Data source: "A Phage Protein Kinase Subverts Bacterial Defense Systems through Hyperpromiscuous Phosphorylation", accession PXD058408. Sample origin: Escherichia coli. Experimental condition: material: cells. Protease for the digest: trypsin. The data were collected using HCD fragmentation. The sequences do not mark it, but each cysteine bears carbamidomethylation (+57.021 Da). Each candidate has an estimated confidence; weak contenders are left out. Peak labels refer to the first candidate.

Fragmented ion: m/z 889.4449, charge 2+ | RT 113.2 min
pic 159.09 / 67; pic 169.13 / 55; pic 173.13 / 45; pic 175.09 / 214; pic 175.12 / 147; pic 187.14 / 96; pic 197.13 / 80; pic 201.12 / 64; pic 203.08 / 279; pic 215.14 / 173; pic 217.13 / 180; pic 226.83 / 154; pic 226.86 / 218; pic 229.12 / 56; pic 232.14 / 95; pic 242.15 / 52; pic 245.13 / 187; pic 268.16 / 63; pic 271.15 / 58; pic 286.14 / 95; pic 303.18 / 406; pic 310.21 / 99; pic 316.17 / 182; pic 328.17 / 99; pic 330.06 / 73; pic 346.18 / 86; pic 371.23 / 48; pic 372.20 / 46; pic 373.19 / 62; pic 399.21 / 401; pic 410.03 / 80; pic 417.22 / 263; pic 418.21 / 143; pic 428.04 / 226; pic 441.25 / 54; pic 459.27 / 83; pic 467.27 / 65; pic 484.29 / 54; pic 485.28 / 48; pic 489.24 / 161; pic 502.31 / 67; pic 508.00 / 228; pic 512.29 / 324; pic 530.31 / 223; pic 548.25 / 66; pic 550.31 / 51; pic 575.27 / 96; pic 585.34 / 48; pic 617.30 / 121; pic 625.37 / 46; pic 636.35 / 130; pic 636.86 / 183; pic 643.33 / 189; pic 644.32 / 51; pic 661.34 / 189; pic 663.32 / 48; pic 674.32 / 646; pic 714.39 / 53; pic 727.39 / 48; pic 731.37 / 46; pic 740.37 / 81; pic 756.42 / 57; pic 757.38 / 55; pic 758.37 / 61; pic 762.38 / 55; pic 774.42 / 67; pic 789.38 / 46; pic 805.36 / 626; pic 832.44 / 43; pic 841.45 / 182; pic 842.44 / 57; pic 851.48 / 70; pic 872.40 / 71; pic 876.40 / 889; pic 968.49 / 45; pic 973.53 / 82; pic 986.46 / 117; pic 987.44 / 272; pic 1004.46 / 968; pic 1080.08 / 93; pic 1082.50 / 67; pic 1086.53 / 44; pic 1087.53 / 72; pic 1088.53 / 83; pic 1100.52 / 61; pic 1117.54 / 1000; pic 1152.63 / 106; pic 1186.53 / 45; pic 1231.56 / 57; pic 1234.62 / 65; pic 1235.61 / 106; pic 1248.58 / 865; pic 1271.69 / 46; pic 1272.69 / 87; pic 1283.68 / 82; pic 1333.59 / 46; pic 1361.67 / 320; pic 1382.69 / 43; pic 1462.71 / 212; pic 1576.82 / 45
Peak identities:
* 1117.54 = y11
* 1004.46 = y10
* 876.40 = y9
* 1248.58 = y12
* 674.32 = y7
* 805.36 = y8
* 303.18 = y3
* 399.21 = b4-18
* 512.29 = b5-18
* 1361.67 = y13
* 203.08 = b2
* 987.44 = y10-17
* 417.22 = b4
* 175.09 = a2
* 1462.71 = y14
* 643.33 = b6-18
* 661.34 = b6
* 245.13 = int(ML)
* 316.17 = b3
* 217.13 = int(ML-28)
* 215.14 = int(LT)
* 489.24 = y5
* 175.12 = y1
* 418.21 = y4
* 617.30 = y6
* 328.17 = int(MLT-18)
* 187.14 = int(LT-28)
* 232.14 = y2
* 346.18 = int(MLT)
* 1088.53 = b10-17 iso1
* 459.27 = int(MLTL)
* 973.53 = b9
* 197.13 = int(LT-18)
* 1087.53 = b10-17
* 774.42 = b7
* 373.19 = int(MLQ)
* 1100.52 = y11-17
* 756.42 = b7-18
* 1231.56 = y12-17
* 242.15 = int(LQ)
Call: AMLTLMLQAMGQADAGR
Match probability: 99%
Other possibilities: none
Formula: C73H128N22O23S3; Mass error: +3.8 ppm; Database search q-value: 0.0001; Measured neutral mass: 1776.875 Da; Stretches of unproven order: A1-M2